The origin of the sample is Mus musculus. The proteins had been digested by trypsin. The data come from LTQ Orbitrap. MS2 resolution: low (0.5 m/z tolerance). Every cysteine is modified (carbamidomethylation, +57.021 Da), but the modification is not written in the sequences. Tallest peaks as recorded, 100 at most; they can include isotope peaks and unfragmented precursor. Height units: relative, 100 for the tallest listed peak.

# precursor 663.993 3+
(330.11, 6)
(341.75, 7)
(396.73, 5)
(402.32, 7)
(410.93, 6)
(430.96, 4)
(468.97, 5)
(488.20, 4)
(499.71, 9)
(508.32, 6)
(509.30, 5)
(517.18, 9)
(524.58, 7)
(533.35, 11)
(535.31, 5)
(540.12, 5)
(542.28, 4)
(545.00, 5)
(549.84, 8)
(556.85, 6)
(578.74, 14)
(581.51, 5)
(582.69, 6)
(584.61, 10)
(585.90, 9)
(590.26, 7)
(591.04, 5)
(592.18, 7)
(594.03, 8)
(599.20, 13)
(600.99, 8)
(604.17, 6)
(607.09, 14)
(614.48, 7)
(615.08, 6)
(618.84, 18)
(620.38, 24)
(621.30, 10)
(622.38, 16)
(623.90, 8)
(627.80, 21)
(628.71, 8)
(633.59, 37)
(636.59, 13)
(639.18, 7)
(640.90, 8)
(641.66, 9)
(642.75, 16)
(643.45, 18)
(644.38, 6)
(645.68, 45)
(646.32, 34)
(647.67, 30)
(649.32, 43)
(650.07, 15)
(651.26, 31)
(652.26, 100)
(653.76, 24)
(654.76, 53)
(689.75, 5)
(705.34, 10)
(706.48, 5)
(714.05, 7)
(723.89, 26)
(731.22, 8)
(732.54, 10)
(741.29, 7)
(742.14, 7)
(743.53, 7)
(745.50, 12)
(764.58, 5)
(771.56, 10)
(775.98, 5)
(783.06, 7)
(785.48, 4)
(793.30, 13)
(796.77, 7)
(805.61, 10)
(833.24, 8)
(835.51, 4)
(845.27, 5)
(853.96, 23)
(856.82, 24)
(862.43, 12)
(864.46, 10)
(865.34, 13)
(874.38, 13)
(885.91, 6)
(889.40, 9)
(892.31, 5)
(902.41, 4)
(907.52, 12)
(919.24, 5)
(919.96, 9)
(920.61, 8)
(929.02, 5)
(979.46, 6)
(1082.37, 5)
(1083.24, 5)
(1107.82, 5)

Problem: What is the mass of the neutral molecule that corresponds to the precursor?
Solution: Taking the proton mass 1.00728 off the m/z and then multiplying by 3 gives 1988.957 Da.

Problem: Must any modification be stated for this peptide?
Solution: Yes, a heavy SILAC label on K16.

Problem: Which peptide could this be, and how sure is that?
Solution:
1) LFFHCSQYNGNLQDLK[+6.0201] (confident)

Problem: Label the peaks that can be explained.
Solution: b8-H2O++ 533.35; b8++ 542.28; b9++ 599.20; b10-H2O++ 618.84; y5 622.38; b10++ 627.80; y11++ 643.45; b5 705.34; b5 isotope 706.48; b12-H2O++ 732.54; y7 793.30; b13++ 805.61; b14-H2O++ 853.96; y14++ 865.34; b7-H2O 902.41; y8 907.52

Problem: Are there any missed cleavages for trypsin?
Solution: Zero.

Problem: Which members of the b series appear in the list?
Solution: b5, b8, b9, b10 and b13.

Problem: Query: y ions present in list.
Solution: y5, y7, y8, y11 and y14.